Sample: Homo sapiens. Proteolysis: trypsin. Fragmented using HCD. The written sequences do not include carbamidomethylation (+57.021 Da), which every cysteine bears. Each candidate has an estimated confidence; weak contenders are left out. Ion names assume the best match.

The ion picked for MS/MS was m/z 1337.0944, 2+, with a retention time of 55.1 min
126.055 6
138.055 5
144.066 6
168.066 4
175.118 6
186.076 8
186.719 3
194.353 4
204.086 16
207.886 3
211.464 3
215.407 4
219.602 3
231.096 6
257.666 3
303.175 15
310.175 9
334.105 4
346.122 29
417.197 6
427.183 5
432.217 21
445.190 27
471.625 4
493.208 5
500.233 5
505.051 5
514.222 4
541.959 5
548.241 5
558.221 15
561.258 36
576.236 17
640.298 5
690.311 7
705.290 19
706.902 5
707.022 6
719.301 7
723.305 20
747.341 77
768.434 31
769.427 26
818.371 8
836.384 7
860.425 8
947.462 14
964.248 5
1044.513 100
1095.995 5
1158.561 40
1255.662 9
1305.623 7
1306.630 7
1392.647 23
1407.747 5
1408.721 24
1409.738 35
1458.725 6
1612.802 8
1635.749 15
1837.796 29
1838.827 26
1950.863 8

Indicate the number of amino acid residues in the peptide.
It has 22 residues.

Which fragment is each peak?
175.12 (y1 +R) | 303.18 (y2 +Q) | 432.22 (y3 +E) | 561.26 (y4 +E) | 747.34 (y5 +W) | 860.43 (y6 +L) | 947.46 (y7 +S) | 1044.51 (y8 +P) | 1158.56 (y9 +N) | 1305.62 (y10 +F) | 1392.65 (y11 +S) | 1635.75 (y13 +NE) | 818.37 (y13++) | 1837.80 (y15 +SD) | 1950.86 (y16 +I) | 231.10 (b2 +TE) | 346.12 (b3 +D) | 445.19 (b4 +V) | 576.24 (b5 +M) | 723.31 (b6 +F) | 836.38 (b7 +I) | 427.18 (b4-H2O) | 558.22 (b5-H2O) | 705.29 (b6-H2O) | 417.20 (a4) | 548.24 (a5) | 493.21 (int DVMF) | 1306.63 (y10 isotope)

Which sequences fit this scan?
{"TEDVMFISDNESFNPSLWEEQR": 0.99}

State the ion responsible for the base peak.
Peak m/z 1044.513 -> y8: the last 8 residues (PSLWEEQR), charge 1+.

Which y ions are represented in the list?
y1, y2, y3, y4, y5, y6, y7, y8, y9, y10, y11, y13, y15 and y16.